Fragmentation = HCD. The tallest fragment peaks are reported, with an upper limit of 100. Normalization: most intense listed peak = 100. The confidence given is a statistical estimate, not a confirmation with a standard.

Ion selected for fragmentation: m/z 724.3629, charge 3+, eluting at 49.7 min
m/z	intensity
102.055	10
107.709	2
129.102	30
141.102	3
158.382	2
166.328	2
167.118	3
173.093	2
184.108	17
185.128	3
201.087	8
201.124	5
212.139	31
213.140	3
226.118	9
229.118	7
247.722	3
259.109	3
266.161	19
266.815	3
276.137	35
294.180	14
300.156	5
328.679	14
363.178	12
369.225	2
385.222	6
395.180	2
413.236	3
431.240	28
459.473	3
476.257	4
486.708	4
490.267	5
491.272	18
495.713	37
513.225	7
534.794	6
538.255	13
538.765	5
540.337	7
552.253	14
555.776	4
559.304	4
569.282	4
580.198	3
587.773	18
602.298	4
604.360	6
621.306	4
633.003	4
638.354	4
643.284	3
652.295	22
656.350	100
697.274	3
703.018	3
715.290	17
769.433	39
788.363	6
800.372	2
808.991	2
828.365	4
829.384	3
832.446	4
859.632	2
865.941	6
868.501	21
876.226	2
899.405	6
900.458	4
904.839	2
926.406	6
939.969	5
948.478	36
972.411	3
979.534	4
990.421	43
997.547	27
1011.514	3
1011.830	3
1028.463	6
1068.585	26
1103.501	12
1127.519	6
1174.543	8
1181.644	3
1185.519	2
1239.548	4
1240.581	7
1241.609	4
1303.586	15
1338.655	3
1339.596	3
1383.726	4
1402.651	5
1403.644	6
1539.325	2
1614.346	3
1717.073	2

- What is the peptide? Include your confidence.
  M[+15.9949]KPGATGESDLAEVLPQHKF
Confidence in the match: 98%

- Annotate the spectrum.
  imm. E at 102.055, int(AT) at 173.093, int(LA) at 185.128, int(AE) at 201.087, int(DL-CO) at 201.124, b2-CH4SO at 212.139, b2-CH4SO 13C at 213.140, int(PQ) at 226.118, int(DL) at 229.118, b2-NH3 at 259.109, int(HK) at 266.161, b2 at 276.137, y2 at 294.180, int(DLA) at 300.156, y5++ at 328.679, int(PQH) at 363.178, y6++ at 385.222, int(LAEV) at 413.236, y3 at 431.240, b10-H2O++ at 486.708, y8-H2O++ at 490.267, int(PQHK) at 491.272, b10++ at 495.713, y9++ at 534.794, b11++ at 552.253, y4 at 559.304, b12++ at 587.773, b6 at 602.298, b13-H2O++ at 643.284, b13++ at 652.295, y5 at 656.350, y6 at 769.433, b8 at 788.363, y7 at 868.501, y18-NH3++ at 939.969, y18++ at 948.478, b10-H2O at 972.411, y8-H2O at 979.534, b10 at 990.421, y8 at 997.547, y9 at 1068.585, b11 at 1103.501, b12 at 1174.543, b13 at 1303.586, b14-CH4SO at 1338.655, y12 at 1383.726, b14 at 1402.651, b14 13C at 1403.644

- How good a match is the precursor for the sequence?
  theoretical_mz=724.3649; error=-2.8 ppm.

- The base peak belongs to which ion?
  The identity of the m/z 656.350 peak is y5: the last 5 residues (PQHKF), charge 1+.